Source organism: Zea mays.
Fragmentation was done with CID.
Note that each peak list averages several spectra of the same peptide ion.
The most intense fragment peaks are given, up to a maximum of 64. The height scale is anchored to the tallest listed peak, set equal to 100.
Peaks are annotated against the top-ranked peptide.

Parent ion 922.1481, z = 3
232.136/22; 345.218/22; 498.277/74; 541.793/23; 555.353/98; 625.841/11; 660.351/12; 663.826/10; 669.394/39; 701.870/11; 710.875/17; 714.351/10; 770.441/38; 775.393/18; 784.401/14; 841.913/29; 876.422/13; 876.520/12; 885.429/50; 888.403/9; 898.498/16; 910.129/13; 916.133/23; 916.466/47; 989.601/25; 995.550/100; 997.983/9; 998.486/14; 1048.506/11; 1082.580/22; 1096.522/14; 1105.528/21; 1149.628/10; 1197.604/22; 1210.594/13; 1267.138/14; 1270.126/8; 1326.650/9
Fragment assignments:
* 232.136 = y2
* 345.218 = y3
* 498.277 = y9 2+
* 541.793 = y10 2+
* 555.353 = y5
* 625.841 = b11 2+
* 660.351 = b12-H2O 2+
* 663.826 = y12 2+
* 669.394 = y6
* 710.875 = b13-H2O 2+
* 714.351 = y13 2+
* 770.441 = y7
* 775.393 = b14-H2O 2+
* 784.401 = b14 2+
* 841.913 = b15 2+
* 876.422 = b16-H2O 2+
* 876.520 = b8
* 885.429 = b16 2+
* 888.403 = y16 2+
* 898.498 = y8
* 916.133 = prec-H2O 3+
* 916.466 = prec-NH3 3+
* 989.601 = b9
* 995.550 = y9
* 997.983 = b18 2+
* 998.486 = b18 2+ isotope
* 1048.506 = b19 2+
* 1082.580 = y10
* 1096.522 = b20-H2O 2+
* 1105.528 = b20 2+
* 1149.628 = b10
* 1197.604 = y11
* 1210.594 = b22 2+
* 1267.138 = b23 2+
* 1326.650 = y12
Putative peptide: LLATLQHVLC(+57.02)TSTEDSPQTNPIIGR, probability 0.99
PTMs: carbamidomethylation on C10
Chemical formula: C118H198N34O40S
Matched intensity: 97%